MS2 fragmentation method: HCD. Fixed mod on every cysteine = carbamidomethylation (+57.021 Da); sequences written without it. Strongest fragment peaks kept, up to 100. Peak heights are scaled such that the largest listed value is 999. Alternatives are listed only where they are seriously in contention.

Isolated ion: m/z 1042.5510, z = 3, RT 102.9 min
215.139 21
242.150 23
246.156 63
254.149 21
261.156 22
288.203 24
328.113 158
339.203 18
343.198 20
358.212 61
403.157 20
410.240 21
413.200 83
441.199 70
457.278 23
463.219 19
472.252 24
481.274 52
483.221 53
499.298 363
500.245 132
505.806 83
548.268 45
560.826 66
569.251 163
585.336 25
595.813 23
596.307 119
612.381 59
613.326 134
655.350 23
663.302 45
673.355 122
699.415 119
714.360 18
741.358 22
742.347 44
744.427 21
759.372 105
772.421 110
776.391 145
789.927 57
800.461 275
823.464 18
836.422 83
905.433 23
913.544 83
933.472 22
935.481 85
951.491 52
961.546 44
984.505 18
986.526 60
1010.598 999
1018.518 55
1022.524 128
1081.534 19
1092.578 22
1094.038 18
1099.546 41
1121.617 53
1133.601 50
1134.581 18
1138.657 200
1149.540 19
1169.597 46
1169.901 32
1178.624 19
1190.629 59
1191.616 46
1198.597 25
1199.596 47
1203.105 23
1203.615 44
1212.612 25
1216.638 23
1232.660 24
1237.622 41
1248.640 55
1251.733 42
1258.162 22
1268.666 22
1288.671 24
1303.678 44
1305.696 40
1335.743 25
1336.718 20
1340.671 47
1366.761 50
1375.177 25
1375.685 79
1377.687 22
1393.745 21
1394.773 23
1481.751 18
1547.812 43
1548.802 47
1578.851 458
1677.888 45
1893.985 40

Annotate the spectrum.
1010.60 y(10), 1578.85 y(15), 499.30 y(5), 800.46 y(8), 1138.66 y(11), 569.25 internal PDDIQ, 328.11 internal PDD, 776.39 b(7), 613.33 b(6), 500.25 b(5), 673.36 internal PIFVTD, 596.31 b(6)-NH3, 699.42 y(7), 759.37 b(7)-NH3, 413.20 internal TDVP, 505.81 y(10)²⁺, 913.54 y(9), 441.20 internal PDDI, 560.83 y(11)-H2O²⁺, 246.16 y(2), 358.21 internal PIF, 986.53 b(9), 612.38 y(6), 789.93 y(15)²⁺, 1248.64 y(23)-NH3²⁺, 1121.62 y(11)-NH3, 483.22 b(5)-NH3, 1366.76 y(13), 1133.60 b(10), 1548.80 b(14) 13C, 1547.81 b(14), 1251.73 y(12), 1893.99 y(18), 585.34 a(6), 472.25 a(5), 1232.66 b(11), 242.15 internal IQ, 457.28 y(9)²⁺, 254.15 internal PGV, 215.14 internal IT, 463.22 internal FVTD, 339.20 internal IQP

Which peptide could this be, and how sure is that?
NASNLIYPIFVTDVPDDIQPITSLPGVAR
Probability correct: 0.99

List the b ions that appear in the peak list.
b5, b6, b7, b9, b10, b11 and b14.